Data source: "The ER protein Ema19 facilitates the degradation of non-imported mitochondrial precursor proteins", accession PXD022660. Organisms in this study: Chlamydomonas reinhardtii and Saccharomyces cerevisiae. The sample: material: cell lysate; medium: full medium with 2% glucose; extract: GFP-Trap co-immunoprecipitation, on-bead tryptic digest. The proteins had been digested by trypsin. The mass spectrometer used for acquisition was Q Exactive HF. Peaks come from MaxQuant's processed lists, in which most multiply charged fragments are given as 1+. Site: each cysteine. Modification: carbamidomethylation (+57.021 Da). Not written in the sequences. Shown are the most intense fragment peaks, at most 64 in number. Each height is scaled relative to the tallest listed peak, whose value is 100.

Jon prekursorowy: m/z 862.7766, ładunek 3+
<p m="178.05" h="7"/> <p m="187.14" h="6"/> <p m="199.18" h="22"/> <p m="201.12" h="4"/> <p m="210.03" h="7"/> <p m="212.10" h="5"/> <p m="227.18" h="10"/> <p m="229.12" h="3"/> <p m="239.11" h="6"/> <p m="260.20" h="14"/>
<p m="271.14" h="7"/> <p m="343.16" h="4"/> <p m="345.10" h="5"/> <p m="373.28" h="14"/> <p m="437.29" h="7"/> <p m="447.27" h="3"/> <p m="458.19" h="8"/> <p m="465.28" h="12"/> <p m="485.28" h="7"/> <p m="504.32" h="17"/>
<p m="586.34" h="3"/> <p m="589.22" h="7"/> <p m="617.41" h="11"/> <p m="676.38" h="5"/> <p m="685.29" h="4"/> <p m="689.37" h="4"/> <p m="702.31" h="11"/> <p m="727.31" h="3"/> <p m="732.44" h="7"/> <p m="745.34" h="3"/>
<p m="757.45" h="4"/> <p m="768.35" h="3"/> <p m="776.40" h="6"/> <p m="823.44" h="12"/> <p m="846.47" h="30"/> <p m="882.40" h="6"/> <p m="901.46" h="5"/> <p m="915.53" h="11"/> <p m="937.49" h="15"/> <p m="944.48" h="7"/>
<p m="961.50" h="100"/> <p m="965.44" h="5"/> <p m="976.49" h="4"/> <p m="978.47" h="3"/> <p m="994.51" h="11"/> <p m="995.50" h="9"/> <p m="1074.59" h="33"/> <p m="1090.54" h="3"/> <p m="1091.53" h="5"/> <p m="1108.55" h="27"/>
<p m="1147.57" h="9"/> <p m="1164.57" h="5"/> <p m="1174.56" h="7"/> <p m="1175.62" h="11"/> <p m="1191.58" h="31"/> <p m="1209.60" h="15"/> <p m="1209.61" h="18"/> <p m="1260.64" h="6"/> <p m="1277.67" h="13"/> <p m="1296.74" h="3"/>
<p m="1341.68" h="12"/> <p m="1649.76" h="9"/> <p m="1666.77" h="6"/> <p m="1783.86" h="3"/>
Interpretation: IITHPNFNGNTLDNDIM[Oxidation]LIKLSS
Reliability: 0.90
Chemical formula: C113H184N30O37S
Share of listed intensity explained: 32%
Cleavages seen: 9 of 22
Protein's organism: Sus scrofa
Cleavage: one end was not made by the enzyme
Ion assignments:
<p m="178.05" h="7"/> [n/a] <p m="187.14" h="6"/> [n/a] <p m="199.18" h="22"/> [a2] <p m="201.12" h="4"/> [n/a] <p m="210.03" h="7"/> [n/a] <p m="212.10" h="5"/> [n/a] <p m="227.18" h="10"/> [b2] <p m="229.12" h="3"/> [n/a] <p m="239.11" h="6"/> [n/a] <p m="260.20" h="14"/> [n/a]
<p m="271.14" h="7"/> [n/a] <p m="343.16" h="4"/> [int. LDN] <p m="345.10" h="5"/> [int. DND] <p m="373.28" h="14"/> [n/a] <p m="437.29" h="7"/> [a4] <p m="447.27" h="3"/> [b4-H2O] <p m="458.19" h="8"/> [int. LDND] <p m="465.28" h="12"/> [b4] <p m="485.28" h="7"/> [n/a] <p m="504.32" h="17"/> [n/a]
<p m="586.34" h="3"/> [n/a] <p m="589.22" h="7"/> [n/a] <p m="617.41" h="11"/> [n/a] <p m="676.38" h="5"/> [b6] <p m="685.29" h="4"/> [n/a] <p m="689.37" h="4"/> [y12^2] <p m="702.31" h="11"/> [n/a] <p m="727.31" h="3"/> [n/a] <p m="732.44" h="7"/> [n/a] <p m="745.34" h="3"/> [n/a]
<p m="757.45" h="4"/> [n/a] <p m="768.35" h="3"/> [n/a] <p m="776.40" h="6"/> [n/a] <p m="823.44" h="12"/> [b7] <p m="846.47" h="30"/> [n/a] <p m="882.40" h="6"/> [n/a] <p m="901.46" h="5"/> [n/a] <p m="915.53" h="11"/> [n/a] <p m="937.49" h="15"/> [b8] <p m="944.48" h="7"/> [n/a]
<p m="961.50" h="100"/> [n/a] <p m="965.44" h="5"/> [n/a] <p m="976.49" h="4"/> [b9-H2O] <p m="978.47" h="3"/> [n/a] <p m="994.51" h="11"/> [b9] <p m="995.50" h="9"/> [n/a] <p m="1074.59" h="33"/> [n/a] <p m="1090.54" h="3"/> [b10-H2O] <p m="1091.53" h="5"/> [b10-NH3] <p m="1108.55" h="27"/> [b10]
<p m="1147.57" h="9"/> [n/a] <p m="1164.57" h="5"/> [n/a] <p m="1174.56" h="7"/> [n/a] <p m="1175.62" h="11"/> [n/a] <p m="1191.58" h="31"/> [b11-H2O] <p m="1209.60" h="15"/> [b11] <p m="1209.61" h="18"/> [n/a] <p m="1260.64" h="6"/> [n/a] <p m="1277.67" h="13"/> [n/a] <p m="1296.74" h="3"/> [n/a]
<p m="1341.68" h="12"/> [n/a] <p m="1649.76" h="9"/> [b15-NH3] <p m="1666.77" h="6"/> [b15] <p m="1783.86" h="3"/> [n/a]